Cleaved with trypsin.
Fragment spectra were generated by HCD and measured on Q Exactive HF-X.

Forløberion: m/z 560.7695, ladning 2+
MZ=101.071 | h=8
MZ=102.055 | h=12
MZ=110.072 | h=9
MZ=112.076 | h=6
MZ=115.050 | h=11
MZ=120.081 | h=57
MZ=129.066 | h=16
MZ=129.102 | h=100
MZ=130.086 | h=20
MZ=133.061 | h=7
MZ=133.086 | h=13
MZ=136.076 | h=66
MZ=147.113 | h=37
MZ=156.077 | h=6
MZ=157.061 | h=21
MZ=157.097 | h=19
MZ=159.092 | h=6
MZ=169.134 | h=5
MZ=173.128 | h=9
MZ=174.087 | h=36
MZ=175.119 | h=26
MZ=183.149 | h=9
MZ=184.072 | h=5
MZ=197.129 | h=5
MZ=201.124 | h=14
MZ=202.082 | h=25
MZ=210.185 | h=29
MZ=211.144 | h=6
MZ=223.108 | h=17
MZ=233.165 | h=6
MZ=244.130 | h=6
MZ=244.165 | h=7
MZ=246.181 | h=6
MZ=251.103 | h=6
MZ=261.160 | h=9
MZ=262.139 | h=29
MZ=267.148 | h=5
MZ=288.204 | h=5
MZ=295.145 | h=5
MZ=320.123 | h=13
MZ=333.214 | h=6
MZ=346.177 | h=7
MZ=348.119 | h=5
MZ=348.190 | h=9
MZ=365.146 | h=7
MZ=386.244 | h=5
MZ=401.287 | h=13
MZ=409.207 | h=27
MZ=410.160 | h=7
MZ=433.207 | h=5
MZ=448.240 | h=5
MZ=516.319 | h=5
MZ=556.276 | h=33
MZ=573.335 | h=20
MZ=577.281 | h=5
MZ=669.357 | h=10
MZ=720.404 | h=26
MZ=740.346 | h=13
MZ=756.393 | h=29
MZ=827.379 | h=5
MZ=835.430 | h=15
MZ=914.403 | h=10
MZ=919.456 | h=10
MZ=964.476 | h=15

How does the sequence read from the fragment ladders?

Precursor: m/z 560.7695; charge: 2+; neutral mass: 1119.524 Da.

Here is the y series, read from the C-terminus and starting from water plus a proton (19.018):
y1 147.113: +128.095 = K
y2 262.139: +115.026 = D
y3 409.207: +147.068 = F
y4 556.276: +147.069 = F
y5 669.357: +113.081 = L/I
y6 756.393: +87.036 = S
y7 919.456: +163.063 = Y
Subtracting the last y ion from MH+: 201.08 = tentatively N + S, order unknown

The b-ion series, read from the N-terminus, with a start of 1.007 (one proton):
b2 202.082: +201.075 = tentatively N + S, order unknown
b3 365.146: +163.064 = Y

Sequence with mass gaps: [201.075]YSLFFDK. L is written for L/I.

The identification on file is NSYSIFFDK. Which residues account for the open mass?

Gap 201.075 -> NS (201.075)
The peptide's calculated mass is 1119.524 Da.

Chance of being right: 99%
Ions assigned: 147.113 is y1 | 262.139 is y2 | 409.207 is y3 | 556.276 is y4 | 669.357 is y5 | 756.393 is y6 | 919.456 is y7 | 202.082 is b2 | 365.146 is b3 | 129.102 is y1-H2O | 130.086 is y1-NH3 | 244.130 is y2-H2O | 184.072 is b2-H2O | 348.119 is b3-NH3 | 174.087 is a2 | 173.128 is internal SI-CO | 201.124 is internal SI | 223.108 is internal SY-CO | 233.165 is internal IF-CO | 251.103 is internal SY | 261.160 is internal IF | 267.148 is internal FF-CO | 295.145 is internal FF | 348.190 is internal SIF | 120.081 is immonium F | 136.076 is immonium Y